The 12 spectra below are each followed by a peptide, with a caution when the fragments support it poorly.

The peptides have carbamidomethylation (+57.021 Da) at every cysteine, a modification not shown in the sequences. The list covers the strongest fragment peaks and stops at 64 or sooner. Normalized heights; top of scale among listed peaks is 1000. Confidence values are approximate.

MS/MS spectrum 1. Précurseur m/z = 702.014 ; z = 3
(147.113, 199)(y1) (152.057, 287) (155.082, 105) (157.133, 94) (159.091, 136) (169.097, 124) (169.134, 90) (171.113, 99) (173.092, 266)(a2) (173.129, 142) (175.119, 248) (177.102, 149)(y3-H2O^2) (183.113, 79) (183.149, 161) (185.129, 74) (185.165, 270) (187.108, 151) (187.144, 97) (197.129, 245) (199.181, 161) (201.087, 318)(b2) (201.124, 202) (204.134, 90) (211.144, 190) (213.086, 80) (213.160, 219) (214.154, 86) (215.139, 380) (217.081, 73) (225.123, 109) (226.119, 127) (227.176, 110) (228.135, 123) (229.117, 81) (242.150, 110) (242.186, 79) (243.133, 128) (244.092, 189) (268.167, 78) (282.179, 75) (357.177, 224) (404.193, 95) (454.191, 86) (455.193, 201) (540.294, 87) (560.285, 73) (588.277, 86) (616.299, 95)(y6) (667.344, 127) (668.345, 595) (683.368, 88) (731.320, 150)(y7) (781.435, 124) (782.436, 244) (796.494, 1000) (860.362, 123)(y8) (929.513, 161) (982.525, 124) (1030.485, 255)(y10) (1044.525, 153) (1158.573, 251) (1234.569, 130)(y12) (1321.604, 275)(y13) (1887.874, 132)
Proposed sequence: AELDQLLSGFGLEDSASSHK
Probability: 0.90
Lower-ranked matches: none close
Protein's organism: Mus musculus; Neutral mass: 2103.020 Da

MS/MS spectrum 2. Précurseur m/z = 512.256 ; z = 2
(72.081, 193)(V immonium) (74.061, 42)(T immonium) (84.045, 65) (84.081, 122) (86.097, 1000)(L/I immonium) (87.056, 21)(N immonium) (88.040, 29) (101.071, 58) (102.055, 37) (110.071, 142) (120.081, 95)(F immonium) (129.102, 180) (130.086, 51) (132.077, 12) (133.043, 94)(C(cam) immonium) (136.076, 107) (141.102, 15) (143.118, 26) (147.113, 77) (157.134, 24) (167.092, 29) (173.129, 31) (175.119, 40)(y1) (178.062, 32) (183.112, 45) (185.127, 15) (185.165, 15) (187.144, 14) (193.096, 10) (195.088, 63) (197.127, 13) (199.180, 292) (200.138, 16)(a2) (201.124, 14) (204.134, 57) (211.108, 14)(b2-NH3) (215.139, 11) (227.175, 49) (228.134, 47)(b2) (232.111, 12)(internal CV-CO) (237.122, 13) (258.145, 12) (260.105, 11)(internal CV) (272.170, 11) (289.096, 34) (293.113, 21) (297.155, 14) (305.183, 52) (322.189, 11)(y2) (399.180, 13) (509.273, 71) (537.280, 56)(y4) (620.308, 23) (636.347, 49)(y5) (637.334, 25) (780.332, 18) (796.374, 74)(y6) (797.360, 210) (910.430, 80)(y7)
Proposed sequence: LNCVNTFR
Probability: 0.99
Lower-ranked matches: none close
Neutral mass: 1022.497 Da

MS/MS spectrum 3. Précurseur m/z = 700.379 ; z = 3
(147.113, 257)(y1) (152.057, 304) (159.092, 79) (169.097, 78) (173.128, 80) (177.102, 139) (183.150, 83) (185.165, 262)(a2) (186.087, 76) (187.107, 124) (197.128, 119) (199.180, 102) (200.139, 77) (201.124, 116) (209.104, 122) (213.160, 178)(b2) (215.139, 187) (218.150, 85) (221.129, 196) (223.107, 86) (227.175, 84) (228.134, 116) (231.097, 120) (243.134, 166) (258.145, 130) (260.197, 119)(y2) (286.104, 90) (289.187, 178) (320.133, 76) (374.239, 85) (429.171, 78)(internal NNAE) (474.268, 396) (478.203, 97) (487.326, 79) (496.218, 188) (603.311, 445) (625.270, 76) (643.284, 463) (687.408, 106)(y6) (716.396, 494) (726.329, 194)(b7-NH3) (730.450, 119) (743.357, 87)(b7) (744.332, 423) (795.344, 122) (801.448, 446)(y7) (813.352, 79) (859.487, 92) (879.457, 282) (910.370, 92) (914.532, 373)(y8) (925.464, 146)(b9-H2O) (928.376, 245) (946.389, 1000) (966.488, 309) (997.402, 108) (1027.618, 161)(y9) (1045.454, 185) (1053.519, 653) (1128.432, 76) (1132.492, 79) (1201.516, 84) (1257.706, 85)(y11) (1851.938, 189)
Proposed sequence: IVENSEAVTEILNNAELLK
Probability: 0.99
Lower-ranked matches: none close
Protein's organism: Mus musculus; Neutral mass: 2098.115 Da

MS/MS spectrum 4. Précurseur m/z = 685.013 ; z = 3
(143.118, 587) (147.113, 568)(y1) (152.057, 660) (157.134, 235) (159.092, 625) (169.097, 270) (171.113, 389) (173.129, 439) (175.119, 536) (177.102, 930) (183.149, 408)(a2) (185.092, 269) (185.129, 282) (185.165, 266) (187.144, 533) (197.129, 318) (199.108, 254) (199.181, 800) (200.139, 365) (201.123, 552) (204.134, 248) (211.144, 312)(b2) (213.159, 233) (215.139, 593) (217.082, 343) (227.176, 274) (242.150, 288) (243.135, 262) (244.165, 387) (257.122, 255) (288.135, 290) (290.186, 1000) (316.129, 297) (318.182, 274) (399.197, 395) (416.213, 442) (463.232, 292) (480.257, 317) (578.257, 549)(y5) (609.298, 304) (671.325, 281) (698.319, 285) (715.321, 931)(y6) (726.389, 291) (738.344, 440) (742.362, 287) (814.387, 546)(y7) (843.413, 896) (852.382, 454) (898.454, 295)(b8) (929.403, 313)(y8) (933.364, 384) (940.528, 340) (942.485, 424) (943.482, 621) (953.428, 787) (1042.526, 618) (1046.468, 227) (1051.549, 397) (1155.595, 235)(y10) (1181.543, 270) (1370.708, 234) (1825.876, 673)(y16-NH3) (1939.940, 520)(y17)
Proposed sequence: LPTDTLQELLDVHAACEK
Probability: 0.45
Lower-ranked matches: LPTDTIQELLDVHAACEK, probability 0.45
I/L variants: identical fragment masses.
Neutral mass: 2052.017 Da

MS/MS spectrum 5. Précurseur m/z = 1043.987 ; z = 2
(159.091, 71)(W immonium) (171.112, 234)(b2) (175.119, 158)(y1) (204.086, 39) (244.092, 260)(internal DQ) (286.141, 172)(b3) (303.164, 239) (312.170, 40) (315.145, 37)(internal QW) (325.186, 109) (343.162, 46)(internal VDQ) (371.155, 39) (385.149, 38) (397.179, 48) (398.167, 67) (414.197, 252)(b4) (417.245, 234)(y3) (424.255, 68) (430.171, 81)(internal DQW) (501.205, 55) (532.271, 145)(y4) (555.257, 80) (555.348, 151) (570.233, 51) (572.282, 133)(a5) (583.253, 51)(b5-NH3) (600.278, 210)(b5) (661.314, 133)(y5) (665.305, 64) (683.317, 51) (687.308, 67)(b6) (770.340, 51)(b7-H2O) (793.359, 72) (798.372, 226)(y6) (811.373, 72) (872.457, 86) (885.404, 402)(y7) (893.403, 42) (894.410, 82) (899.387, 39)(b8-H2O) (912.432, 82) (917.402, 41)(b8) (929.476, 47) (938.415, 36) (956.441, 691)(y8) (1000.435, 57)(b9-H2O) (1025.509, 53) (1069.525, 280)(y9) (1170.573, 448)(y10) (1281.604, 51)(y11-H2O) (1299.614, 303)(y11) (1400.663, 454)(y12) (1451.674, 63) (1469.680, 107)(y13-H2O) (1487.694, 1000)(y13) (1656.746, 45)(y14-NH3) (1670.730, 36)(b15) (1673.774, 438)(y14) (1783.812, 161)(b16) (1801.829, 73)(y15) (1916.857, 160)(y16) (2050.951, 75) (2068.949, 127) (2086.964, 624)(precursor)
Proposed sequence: AVDQWSTETIASHEDIER
Probability: 0.99
Lower-ranked matches: none close
Protein's organism: Mus musculus; Neutral mass: 2085.959 Da

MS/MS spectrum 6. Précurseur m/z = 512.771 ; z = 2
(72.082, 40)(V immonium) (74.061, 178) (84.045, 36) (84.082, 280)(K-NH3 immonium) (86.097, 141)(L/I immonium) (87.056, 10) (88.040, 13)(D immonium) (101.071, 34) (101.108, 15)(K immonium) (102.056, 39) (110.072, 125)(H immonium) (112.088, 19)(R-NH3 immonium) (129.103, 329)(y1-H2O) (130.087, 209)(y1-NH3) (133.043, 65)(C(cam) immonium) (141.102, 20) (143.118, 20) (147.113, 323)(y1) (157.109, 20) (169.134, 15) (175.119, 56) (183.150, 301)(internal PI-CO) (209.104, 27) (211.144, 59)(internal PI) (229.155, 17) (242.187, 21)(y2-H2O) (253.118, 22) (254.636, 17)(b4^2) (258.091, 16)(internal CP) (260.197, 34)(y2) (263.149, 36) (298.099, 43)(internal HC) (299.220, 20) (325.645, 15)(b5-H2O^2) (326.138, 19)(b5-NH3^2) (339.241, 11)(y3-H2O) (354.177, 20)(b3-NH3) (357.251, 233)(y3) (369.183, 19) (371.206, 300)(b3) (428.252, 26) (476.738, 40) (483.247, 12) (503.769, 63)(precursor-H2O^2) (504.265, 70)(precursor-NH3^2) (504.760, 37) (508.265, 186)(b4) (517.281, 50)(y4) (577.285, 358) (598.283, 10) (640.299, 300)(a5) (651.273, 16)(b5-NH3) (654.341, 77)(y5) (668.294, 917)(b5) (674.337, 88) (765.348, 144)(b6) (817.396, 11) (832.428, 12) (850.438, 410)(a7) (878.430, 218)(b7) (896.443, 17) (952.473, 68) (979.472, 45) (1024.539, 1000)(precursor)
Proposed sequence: RVDHCPIK
Probability: 0.99
Lower-ranked matches: none close
Protein's organism: Mus musculus; Neutral mass: 1023.527 Da

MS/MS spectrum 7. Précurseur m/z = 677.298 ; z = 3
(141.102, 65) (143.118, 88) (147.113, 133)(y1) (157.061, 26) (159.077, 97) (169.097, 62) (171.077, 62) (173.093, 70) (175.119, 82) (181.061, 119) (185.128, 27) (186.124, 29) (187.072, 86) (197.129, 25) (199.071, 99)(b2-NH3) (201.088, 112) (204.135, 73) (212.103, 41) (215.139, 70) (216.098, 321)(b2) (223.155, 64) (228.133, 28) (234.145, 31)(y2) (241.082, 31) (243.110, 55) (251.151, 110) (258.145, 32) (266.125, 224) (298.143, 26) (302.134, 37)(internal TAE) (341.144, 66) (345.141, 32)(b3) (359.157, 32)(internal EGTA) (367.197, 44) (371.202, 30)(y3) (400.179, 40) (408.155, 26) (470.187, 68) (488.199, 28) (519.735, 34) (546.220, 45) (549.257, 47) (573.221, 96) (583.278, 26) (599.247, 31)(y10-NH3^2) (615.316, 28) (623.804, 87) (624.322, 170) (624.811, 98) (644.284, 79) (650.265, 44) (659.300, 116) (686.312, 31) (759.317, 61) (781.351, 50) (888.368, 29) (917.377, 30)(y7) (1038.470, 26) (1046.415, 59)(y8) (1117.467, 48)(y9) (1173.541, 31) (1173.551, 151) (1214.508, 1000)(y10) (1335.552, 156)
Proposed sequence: SQEGTAEIPAECQEEHSK
Probability: 0.99
Lower-ranked matches: none close
Protein's organism: Mus musculus; Neutral mass: 2028.872 Da

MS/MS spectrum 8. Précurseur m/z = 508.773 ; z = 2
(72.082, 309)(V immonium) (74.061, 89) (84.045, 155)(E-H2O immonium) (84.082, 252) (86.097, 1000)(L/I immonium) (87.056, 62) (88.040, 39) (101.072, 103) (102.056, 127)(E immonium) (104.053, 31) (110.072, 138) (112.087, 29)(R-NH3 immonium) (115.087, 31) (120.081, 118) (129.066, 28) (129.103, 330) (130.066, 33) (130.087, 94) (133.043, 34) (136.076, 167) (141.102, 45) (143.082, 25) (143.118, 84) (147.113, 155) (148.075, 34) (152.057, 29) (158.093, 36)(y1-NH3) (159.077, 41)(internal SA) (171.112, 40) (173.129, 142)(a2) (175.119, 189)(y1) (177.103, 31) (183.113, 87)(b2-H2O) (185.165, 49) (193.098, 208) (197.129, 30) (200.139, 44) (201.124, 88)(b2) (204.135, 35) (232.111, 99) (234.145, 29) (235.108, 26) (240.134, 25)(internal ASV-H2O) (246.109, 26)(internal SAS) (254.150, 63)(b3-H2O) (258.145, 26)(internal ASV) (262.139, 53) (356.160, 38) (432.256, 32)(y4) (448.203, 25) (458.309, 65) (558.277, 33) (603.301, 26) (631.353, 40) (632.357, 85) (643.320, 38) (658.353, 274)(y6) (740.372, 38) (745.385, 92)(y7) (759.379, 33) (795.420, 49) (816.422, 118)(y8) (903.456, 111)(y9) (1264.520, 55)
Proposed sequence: ISASPEASVR
Probability: 0.99
Lower-ranked matches: none close
Neutral mass: 1015.531 Da

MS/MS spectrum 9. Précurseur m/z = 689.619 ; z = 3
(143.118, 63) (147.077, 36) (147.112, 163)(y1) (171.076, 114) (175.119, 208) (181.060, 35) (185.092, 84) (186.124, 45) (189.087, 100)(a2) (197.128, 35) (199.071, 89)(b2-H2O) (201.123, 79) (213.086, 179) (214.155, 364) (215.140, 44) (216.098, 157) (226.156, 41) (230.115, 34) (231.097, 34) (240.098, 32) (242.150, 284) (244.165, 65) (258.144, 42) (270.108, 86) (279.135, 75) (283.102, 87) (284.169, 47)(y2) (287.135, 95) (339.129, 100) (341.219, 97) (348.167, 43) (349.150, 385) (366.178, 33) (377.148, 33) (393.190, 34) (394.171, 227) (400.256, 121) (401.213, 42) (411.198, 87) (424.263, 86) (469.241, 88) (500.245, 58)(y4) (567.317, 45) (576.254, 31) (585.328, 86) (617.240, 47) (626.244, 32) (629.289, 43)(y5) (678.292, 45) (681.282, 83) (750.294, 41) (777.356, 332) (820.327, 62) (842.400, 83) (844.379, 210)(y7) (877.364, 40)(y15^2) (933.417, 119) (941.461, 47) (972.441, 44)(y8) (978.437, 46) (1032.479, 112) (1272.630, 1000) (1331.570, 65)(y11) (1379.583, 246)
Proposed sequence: ESPDGSYTEEQSQESEHK
Probability: 0.90
Lower-ranked matches: none close
Protein's organism: Mus musculus; Neutral mass: 2065.835 Da

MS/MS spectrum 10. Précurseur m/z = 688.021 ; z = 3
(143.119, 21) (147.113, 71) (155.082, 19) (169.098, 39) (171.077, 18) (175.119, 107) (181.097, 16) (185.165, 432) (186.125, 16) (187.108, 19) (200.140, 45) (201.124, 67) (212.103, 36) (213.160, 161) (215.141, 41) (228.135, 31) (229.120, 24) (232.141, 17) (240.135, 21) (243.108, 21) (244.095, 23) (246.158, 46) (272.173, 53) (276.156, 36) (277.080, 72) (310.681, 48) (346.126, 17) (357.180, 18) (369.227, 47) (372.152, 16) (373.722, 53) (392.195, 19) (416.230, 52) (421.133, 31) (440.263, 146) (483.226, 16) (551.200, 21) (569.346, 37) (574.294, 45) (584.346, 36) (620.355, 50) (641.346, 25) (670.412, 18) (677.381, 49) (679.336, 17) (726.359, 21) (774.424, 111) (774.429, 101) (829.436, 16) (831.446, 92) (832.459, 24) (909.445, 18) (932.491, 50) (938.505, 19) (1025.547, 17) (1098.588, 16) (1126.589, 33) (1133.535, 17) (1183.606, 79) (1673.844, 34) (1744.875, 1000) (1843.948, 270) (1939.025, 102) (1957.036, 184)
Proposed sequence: no reliable match
Neutral mass: 2061.041 Da

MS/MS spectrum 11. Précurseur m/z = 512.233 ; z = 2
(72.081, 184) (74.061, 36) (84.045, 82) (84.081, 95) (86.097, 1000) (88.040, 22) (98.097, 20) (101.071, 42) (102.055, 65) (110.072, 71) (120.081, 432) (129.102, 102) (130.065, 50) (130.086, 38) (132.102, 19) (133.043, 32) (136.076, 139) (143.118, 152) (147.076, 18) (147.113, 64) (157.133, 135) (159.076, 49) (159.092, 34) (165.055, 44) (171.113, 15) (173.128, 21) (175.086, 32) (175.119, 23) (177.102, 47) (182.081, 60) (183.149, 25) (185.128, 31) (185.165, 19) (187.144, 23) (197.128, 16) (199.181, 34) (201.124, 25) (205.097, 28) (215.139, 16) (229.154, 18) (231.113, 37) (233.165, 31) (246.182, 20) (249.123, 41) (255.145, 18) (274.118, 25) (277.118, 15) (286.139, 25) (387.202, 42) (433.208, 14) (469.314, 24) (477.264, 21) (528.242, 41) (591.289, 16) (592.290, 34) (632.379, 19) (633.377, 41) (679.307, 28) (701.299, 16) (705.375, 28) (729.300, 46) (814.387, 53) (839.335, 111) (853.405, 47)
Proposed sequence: unknown
Neutral mass: 1022.451 Da

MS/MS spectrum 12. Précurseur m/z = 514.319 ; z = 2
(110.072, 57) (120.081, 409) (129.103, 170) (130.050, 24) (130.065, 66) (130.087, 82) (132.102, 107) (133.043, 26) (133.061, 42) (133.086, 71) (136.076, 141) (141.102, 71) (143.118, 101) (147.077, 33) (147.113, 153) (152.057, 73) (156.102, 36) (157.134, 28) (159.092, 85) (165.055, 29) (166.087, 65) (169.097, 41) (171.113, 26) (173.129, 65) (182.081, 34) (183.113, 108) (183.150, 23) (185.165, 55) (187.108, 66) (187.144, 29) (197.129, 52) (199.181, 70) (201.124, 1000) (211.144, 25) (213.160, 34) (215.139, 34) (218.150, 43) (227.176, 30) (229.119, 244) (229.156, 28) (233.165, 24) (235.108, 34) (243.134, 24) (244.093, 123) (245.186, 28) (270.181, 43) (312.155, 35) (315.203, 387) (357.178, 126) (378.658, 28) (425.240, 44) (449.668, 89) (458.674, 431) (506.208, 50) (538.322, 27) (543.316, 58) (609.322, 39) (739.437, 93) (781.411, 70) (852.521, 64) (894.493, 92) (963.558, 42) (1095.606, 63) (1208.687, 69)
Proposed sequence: none found
Neutral mass: 1026.623 Da

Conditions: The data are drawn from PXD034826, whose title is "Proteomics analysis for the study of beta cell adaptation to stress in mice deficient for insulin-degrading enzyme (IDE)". Species of origin: Mus musculus. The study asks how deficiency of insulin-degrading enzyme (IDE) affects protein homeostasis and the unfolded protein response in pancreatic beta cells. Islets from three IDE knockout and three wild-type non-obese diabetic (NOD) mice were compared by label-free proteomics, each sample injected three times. The proteins were cleaved with trypsin. Instrument: timsTOF. The peak lists were processed by MaxQuant, which moves fragments of known charge to their 1+ m/z.